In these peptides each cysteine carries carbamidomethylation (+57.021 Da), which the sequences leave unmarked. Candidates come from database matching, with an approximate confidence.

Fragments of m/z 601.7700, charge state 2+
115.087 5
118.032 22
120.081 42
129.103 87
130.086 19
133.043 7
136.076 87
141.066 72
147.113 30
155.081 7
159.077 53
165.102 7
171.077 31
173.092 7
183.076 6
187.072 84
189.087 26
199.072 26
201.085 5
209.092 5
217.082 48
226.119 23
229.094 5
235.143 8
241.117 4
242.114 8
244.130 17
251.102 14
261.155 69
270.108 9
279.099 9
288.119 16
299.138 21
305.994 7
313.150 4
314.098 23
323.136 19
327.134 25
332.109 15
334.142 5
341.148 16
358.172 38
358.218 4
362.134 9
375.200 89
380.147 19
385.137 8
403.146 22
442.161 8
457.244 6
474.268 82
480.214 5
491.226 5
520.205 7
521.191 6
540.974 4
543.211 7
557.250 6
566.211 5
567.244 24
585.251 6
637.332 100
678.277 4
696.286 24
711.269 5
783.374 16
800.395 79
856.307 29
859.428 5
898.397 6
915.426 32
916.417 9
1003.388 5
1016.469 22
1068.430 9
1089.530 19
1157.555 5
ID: ADTDYYVNNK 0.99
Elemental formula: C52H75N13O20
Calculated mass: 1201.5251 Da
Error: +0.3 ppm
Explained intensity: 72%
Bond coverage: 8 of 9
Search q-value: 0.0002
Source protein: Phage-related cell wall hydrolase (Endolysin) (CD630_18980, Q187L1)
Protein positions: 148-157
Taxon: Clostridioides difficile
Precursor neutral mass: 1201.525 Da
Order not fixed by the main ion series: A1-D2
Fragment ions: {"147.113": "y1", "261.155": "y2", "375.200": "y3", "474.268": "y4", "637.332": "y5", "800.395": "y6", "915.426": "y7", "1016.469": "y8", "187.072": "b2", "288.119": "b3", "403.146": "b4", "566.211": "b5", "129.103": "y1-18", "130.086": "y1-17", "244.130": "y2-17", "358.172": "y3-17", "457.244": "y4-17", "783.374": "y6-17", "898.397": "y7-17", "557.250": "y9-18(2+)", "270.108": "b3-18", "385.137": "b4-18", "711.269": "b6-18", "159.077": "a2", "189.087": "internal DT-28", "199.072": "internal DT-18", "217.082": "internal DT", "229.094": "internal NN", "251.102": "internal DY-28", "279.099": "internal DY", "299.138": "internal YY-28", "314.098": "internal DTD-18", "327.134": "internal YY", "332.109": "internal DTD", "362.134": "internal TDY-18", "380.147": "internal TDY", "442.161": "internal DYY", "491.226": "internal YVNN", "543.211": "internal TDYY", "136.076": "imm. Y"}

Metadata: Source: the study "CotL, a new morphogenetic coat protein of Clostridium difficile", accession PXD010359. In terms of species, the sample is from Clostridioides difficile 630. Experimental condition: strain: 630; material: spores; extract: total spore proteins, urea 8 M. The sample was digested using trypsin. Mass spectrometer Q Exactive HF, fragmentation HCD.